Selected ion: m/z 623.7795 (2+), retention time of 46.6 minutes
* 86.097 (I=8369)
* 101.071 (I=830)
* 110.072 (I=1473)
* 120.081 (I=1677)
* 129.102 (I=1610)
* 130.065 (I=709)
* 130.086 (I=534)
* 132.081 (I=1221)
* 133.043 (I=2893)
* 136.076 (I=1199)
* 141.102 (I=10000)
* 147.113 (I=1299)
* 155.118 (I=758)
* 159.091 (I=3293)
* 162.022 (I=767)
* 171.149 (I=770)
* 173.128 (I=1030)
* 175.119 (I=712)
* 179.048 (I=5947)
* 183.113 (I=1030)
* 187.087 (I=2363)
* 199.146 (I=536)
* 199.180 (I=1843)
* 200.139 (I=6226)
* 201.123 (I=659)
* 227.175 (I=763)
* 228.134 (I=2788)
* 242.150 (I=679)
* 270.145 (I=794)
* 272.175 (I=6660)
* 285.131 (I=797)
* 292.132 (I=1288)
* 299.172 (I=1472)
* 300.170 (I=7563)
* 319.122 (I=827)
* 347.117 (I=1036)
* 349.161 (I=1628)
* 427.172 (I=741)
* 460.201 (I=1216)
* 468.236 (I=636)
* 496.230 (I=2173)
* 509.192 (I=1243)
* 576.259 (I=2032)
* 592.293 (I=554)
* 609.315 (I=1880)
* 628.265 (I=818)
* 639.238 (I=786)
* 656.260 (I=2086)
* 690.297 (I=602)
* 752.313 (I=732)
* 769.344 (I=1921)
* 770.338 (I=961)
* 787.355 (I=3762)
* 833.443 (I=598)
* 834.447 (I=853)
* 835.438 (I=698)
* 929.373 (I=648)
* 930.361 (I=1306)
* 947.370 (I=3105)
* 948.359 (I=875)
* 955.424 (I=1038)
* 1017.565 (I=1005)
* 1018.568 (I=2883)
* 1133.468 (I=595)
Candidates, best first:
- IWC[Carbamidomethyl]PNHFIC[Carbamidomethyl], secure, 99%
Monoisotopic mass: 1245.5423 Da | Mass error: +1.7 ppm | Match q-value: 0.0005 | Source protein: PDZ and LIM domain protein Zasp (PSYICH_LOCUS8488, A0A9P0CZ39) | Peptide ends: one end was not made by the enzyme
Assigned peaks: 179.048 y_1+ +C[Carbamidomethyl]; 292.132 y_2+ +I; 576.259 y_4+ +HF; 690.297 y_5+ +N; 787.355 y_6+ +P; 1133.468 y_8+ +WC[Carbamidomethyl]; 300.170 b_2+ +IW; 460.201 b_3+ +C[Carbamidomethyl]; 955.424 b_7+; 930.361 y_7-NH3+; 272.175 a_2+; 319.122 WC[Carbamidomethyl]-CO internal; 347.117 WC[Carbamidomethyl] internal; 349.161 PNH internal; 496.230 PNHF internal; 509.192 C[Carbamidomethyl]PNH internal; 609.315 PNHFI internal; 86.097 immonium L/I; 110.072 immonium H; 120.081 immonium F; 133.043 immonium C(cam); 159.091 immonium W

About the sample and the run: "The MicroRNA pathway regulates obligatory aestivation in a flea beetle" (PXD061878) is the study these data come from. Organism(s): Psylliodes chrysocephalus. Protease for the digest: trypsin. MS instrument: Q Exactive | fragmentation: HCD.